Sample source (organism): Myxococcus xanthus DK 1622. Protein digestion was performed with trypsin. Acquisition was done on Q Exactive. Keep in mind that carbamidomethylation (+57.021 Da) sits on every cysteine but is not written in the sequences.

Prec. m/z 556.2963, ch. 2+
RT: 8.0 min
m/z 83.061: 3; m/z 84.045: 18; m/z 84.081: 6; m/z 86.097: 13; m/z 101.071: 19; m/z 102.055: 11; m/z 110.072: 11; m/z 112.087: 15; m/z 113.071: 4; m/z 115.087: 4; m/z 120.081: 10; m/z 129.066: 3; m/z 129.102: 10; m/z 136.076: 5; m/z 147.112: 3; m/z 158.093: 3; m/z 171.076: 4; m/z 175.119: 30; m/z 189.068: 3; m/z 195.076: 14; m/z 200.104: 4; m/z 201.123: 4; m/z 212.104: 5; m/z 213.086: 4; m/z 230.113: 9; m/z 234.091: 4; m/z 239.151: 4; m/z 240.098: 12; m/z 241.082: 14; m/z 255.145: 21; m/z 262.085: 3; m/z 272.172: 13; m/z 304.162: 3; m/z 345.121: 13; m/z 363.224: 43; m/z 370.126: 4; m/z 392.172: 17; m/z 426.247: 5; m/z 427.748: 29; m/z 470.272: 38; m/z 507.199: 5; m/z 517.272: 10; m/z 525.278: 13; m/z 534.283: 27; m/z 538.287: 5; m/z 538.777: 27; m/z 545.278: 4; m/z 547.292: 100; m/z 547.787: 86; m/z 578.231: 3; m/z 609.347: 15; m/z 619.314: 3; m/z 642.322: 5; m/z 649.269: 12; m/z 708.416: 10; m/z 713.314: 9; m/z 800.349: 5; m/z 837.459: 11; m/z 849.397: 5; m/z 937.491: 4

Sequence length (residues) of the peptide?
Length: 9 residues.

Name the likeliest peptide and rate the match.
1. QEEVRPTPR - 98%

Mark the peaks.
84.045 → Imm-E-H2O
101.071 → a1
102.055 → Imm-E
112.087 → Imm-R-NH3
158.093 → y1-NH3
175.119 → y1
230.113 → a2
240.098 → b2-H2O
241.082 → b2-NH3
255.145 → y2-NH3
272.172 → y2
363.224 → y6^2
370.126 → b3-NH3
427.748 → y7^2
470.272 → y4
547.292 → precursor-H2O^2
547.787 → precursor-NH3^2
609.347 → y5-NH3
642.322 → b5
708.416 → y6-NH3
837.459 → y7-NH3

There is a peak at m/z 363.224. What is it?
m/z: 363.224 | Ion: y6^2 | Description: the last 6 residues (VRPTPR), charge 2+

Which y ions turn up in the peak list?
y1, y2, y4, y6 and y7.

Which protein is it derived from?
DUF2760 domain-containing protein (MXAN_5321, Q1D1K2), residues 62 to 70.

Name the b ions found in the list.
b5.